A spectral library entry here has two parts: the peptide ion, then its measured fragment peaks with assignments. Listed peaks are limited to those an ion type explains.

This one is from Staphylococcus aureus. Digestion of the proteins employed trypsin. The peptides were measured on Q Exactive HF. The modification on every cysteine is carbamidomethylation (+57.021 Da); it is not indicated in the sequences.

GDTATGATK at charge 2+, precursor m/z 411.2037
74.061	100	imm(T)
84.082	38	imm(K-NH3)
88.040	15	imm(D)
129.103	52	y1-H2O
130.087	39	y1-NH3
145.061	37	a2
145.097	46	internal TA-CO
147.113	66	y1
155.082	19	internal TA-H2O
159.077	13	internal TG
173.056	36	b2
173.092	32	internal TA
212.103	16	internal ATG-H2O
230.114	26	internal ATG
230.135	15	y5-H2O^2
230.150	23	y2-H2O
231.135	15	y2-NH3
248.161	68	y2
256.093	32	b3-H2O
274.104	20	b3
316.175	14	y7-H2O^2
319.198	19	y3
327.131	11	b4-H2O
331.162	11	internal TATG
373.688	12	y8-H2O^2
376.219	52	y4
402.198	8	precursor-H2O^2
459.258	11	y5-H2O
477.267	99	y5
530.294	12	y6-H2O
548.305	39	y6
649.351	11	y7
Estimated probability: 0.99

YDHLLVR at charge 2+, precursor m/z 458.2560
72.081	8	imm(V)
86.097	16	imm(L/I)
110.072	100	imm(H)
112.087	6	imm(R-NH3)
136.076	80	imm(Y)
158.093	10	y1-NH3
175.119	52	y1
185.165	6	internal LV-CO
199.181	6	internal LL-CO
213.160	4	internal LV
223.155	19	internal HL-CO
225.099	7	internal DH-CO
227.175	9	internal LL
251.103	6	a2
251.150	19	internal HL
253.093	27	internal DH
257.161	13	y2-NH3
261.087	2	b2-H2O
274.187	11	y2
319.211	34	y5^2
364.234	4	internal HLL
366.177	9	internal DHL
367.719	6	y6-H2O^2
370.244	5	y3-NH3
376.724	7	y6^2
387.271	56	y3
398.146	11	b3-H2O
416.156	14	b3
449.252	3	precursor-H2O^2
479.261	2	internal DHLL
483.328	3	y4-NH3
500.356	72	y4
529.241	2	b4
637.414	18	y5
752.442	5	y6
Estimated probability: 0.99

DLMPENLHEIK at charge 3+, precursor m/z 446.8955
102.055	3	imm(E)
104.053	27	imm(M)
110.072	14	imm(H)
129.102	13	y1-H2O
130.086	12	y1-NH3
147.113	16	y1
199.108	15	internal PE-CO
201.124	100	a2
227.103	9	internal PE
229.118	19	b2
239.114	1	internal HE-CO
249.099	2	internal HE-H2O
251.150	2	internal LH
260.197	8	y2
267.109	9	internal HE
341.146	10	internal PEN
358.143	1	internal MPE
362.183	3	internal LHE-H2O
365.193	3	internal NLH
371.229	5	y3-H2O
380.193	8	internal LHE
389.239	3	y3
454.230	4	internal PENL
490.264	8	y8^2
494.236	9	internal ENLH
526.299	8	y4
591.289	6	internal PENLH
639.383	3	y5
720.331	10	internal PENLHE
753.426	7	y6
864.459	2	y7-H2O
882.468	8	y7
979.522	3	y8
Estimated probability: 0.99

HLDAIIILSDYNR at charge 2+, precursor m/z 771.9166
110.072	100	imm(H)
136.076	26	imm(Y)
158.092	7	y1-NH3
175.119	36	y1
199.181	8	internal II-CO
201.123	5	internal LS
223.156	61	a2
227.175	7	internal II
229.118	6	internal LD
251.150	45	b2
272.135	6	y2-NH3
298.213	5	internal AII
300.156	14	internal LDA
348.167	20	b3-H2O
366.177	17	b3
413.240	10	internal LDAI
437.214	22	b4
452.226	32	y3
522.303	8	a5
550.298	12	b5
654.284	8	y5
663.382	7	b6
767.369	10	y6
863.426	7	y7-NH3
880.453	18	y7
993.542	21	y8
1106.622	8	y9
1177.661	18	y10
1292.685	32	y11
1405.769	11	y12
Estimated probability: 0.99

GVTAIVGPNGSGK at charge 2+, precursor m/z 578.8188
84.081	43	imm(K-NH3)
86.097	38	imm(L/I)
129.102	90	a2
130.086	35	y1-NH3
147.113	100	y1
157.097	11	b2
187.108	29	y2-NH3
230.150	31	a3
240.134	19	b3-H2O
258.145	11	b3
311.171	14	b4-H2O
329.182	8	b4
331.161	25	y4-NH3
559.282	9	y6
616.305	23	y7
715.373	14	y8
Estimated probability: 0.99